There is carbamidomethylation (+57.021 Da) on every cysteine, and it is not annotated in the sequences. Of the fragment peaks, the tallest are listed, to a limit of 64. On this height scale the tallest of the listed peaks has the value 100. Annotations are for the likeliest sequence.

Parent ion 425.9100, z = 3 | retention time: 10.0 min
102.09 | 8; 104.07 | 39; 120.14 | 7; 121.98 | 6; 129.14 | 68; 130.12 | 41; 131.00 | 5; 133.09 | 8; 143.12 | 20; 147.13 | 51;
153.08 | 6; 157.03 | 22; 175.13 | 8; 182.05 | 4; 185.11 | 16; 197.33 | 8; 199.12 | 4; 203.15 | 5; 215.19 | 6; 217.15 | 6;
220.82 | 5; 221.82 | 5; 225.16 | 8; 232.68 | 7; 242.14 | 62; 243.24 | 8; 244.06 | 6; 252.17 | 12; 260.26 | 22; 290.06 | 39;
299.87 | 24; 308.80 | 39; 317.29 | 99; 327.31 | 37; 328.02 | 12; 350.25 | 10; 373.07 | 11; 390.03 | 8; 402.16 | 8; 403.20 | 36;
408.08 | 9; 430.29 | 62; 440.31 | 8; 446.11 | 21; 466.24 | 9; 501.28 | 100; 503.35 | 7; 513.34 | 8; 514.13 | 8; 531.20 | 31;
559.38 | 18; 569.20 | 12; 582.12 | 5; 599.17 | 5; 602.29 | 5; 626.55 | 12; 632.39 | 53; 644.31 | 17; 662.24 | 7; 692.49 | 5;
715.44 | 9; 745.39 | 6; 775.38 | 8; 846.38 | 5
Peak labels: 147.13 [y1], 260.26 [y2], 317.29 [y3], 430.29 [y4], 501.28 [y5], 632.39 [y6], 745.39 [y7], 373.07 [y7²⁺], 242.14 [b2], 402.16 [b3], 531.20 [b4], 644.31 [b5], 775.38 [b6], 846.38 [b7], 129.14 [y1-H2O], 225.16 [b2-NH3], 514.13 [b4-NH3], 104.07 [Imm-M]
Best candidate: LKCELMALGLK - high
Modifications: only the fixed ones | Elemental formula: C56H102N14O15S2 | Theoretical neutral mass: 1274.7091 Da | Explained intensity: 54% | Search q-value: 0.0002 | Neutral mass: 1274.708 Da | Residues whose order the peaks leave open: L1-K2

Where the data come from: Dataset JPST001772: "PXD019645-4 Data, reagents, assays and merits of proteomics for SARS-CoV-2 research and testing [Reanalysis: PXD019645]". Spectral libraries for DIA and PRM assays of viral proteins were also generated. Proteolytic enzyme: trypsin. Instrument: Orbitrap Fusion Lumos. Expect fragment mass errors of up to 0.5 m/z.